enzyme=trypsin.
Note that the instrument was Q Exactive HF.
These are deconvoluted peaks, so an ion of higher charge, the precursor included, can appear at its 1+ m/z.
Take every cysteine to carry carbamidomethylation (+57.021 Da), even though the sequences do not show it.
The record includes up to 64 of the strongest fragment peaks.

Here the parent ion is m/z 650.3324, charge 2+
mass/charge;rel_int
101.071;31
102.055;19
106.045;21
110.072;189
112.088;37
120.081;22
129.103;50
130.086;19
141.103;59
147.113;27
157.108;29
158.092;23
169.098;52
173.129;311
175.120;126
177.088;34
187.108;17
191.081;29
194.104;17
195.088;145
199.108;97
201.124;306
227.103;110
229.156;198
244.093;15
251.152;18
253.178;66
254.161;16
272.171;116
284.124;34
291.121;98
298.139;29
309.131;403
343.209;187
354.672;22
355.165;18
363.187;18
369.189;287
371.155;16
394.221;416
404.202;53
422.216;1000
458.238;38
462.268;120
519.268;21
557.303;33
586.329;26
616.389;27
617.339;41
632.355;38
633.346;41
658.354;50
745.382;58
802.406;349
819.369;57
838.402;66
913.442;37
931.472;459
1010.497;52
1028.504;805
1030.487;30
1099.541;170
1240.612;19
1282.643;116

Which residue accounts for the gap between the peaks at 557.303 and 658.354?
Observed 101.051, residue mass 101.048, matched to threonine (T).

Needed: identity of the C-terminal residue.
Arginine, symbol R.

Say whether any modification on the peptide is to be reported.
No, none to report.

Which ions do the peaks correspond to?
b11 (1028.50), y8 (802.41), a2 (173.13), b2 (201.12), y3 (343.21), y11 (1099.54), y1 (175.12), y2 (272.17), y7 (745.38), y6 (658.35), y4 (458.24), y9-H2O (913.44), imm. R-NH3 (112.09), PEG internal (284.12), y5 (557.30), y1-H2O (157.11), APE internal (298.14), y1-NH3 (158.09), imm. E (102.06), APEG internal (355.17), PEGS internal (371.16), y2-H2O (254.16)

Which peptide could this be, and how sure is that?
TVAPEGSTVDAPR 99%

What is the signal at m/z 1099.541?
m/z 1099.541: y11, the last 11 residues (APEGSTVDAPR), charge 1+.

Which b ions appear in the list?
b2 and b11.

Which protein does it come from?
15-cis-phytoene synthase (crtB1, A0ABY3YS09), residues 312 to 324.

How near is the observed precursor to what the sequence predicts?
Calculated m/z 650.3306 implies an error of +2.8 ppm.